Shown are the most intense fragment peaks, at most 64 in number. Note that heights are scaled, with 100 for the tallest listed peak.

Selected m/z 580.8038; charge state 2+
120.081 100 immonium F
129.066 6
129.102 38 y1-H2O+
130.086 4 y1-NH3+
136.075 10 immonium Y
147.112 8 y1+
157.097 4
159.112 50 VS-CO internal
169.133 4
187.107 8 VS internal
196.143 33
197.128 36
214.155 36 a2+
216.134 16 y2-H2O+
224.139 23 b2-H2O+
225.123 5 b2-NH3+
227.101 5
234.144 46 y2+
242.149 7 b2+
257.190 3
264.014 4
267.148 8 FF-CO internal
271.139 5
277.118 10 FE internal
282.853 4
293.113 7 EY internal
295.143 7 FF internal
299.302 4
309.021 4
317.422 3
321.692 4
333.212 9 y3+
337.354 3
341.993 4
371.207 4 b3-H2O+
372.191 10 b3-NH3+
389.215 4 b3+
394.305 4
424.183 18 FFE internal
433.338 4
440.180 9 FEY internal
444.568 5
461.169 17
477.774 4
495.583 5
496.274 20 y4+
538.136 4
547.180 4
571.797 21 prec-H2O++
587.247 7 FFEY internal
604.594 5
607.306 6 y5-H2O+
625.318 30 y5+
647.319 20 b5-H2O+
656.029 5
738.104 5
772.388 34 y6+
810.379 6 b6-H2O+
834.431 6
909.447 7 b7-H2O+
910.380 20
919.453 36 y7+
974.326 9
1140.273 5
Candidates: {"QLFFEYVSK": 0.99}
Modified residues: none; Chemical formula: C57H81N11O15; Mass error: +1.5 ppm; Explained intensity: 73%; Cleavages seen: 7 of 8; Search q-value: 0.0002

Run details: The sample was obtained from Candidatus Thiodictyon syntrophicum str. Cad16. Conditions of this sample: strain: Cad16T; genome: GCA_002813775.1; material: cells from in situ dialysis bag culture; medium: autotrophic Pfennig's medium II; setting: Lake Cadagno chemocline, in situ. Cleaved with trypsin. The mass spectrometer used was Q Exactive, with HCD as the fragmentation method.